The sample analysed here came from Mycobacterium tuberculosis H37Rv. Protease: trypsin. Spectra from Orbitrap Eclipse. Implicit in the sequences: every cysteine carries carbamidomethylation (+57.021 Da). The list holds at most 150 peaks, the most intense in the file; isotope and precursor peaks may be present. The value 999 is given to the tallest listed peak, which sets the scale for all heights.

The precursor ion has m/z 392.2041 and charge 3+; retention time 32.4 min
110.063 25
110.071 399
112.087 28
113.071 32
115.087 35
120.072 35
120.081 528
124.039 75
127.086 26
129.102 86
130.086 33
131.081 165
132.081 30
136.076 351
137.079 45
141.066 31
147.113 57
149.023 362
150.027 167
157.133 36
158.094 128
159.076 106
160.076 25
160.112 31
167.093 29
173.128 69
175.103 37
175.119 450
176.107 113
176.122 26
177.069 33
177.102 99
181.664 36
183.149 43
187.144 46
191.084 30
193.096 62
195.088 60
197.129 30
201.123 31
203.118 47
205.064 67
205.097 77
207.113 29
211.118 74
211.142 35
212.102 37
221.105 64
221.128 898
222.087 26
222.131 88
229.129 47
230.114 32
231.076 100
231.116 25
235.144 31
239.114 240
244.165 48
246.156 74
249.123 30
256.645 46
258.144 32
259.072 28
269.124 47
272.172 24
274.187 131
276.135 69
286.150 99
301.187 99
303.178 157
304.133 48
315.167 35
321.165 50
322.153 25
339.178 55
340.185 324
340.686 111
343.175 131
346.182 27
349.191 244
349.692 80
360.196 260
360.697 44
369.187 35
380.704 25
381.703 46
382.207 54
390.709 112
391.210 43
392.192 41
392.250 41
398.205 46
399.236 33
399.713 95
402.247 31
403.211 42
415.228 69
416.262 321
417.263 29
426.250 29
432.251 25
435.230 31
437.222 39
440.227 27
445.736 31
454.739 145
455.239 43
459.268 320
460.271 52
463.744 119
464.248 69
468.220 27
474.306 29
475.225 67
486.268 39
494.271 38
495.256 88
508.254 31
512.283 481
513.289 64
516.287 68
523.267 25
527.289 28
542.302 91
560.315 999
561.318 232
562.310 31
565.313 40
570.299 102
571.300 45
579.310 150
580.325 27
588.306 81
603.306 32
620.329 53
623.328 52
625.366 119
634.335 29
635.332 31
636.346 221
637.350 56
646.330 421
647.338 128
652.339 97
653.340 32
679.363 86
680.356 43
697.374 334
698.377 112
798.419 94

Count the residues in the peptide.
The peptide has 11 residues.

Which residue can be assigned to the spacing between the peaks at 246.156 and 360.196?
Measured gap 114.040 versus residue mass 114.043: a match to asparagine (N).

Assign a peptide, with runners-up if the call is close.
TFGATHTVNAR (99%)

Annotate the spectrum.
110.071 immonium H; 112.087 immonium R-NH3; 120.081 immonium F; 158.094 y1-NH3; 173.128 TV-CO internal; 175.119 y1; 176.122 y1 iso1; 177.102 FG-CO internal; 201.123 TV internal; 205.097 FG internal; 211.118 TH-CO internal; 212.102 GAT-H2O internal; 221.105 TH-H2O internal; 221.128 a2; 222.131 a2 iso1; 229.129 y2-NH3; 230.114 GAT internal; 239.114 TH internal; 246.156 y2; 249.123 b2; 276.135 FGA internal; 315.167 TVN internal; 340.185 y6-H2O(2+); 340.686 y6-H2O(2+) iso1; 343.175 y3-NH3; 349.191 y6(2+); 349.692 y6(2+) iso1; 360.196 y3; 399.713 y7(2+); 435.230 y8(2+); 454.739 y9-H2O(2+); 455.239 y9-H2O(2+) iso1; 459.268 y4; 460.271 y4 iso1; 463.744 y9(2+); 464.248 y9(2+) iso1; 542.302 y5-H2O; 560.315 y5; 561.318 y5 iso1; 679.363 y6-H2O; 697.374 y6; 698.377 y6 iso1; 798.419 y7
Apparently also in the isolation window: SALPNGPK [z=2] - 147.113 y1; 159.076 b2; 244.165 y2; 301.187 y3; 415.228 y4; 512.283 y5; 625.366 y6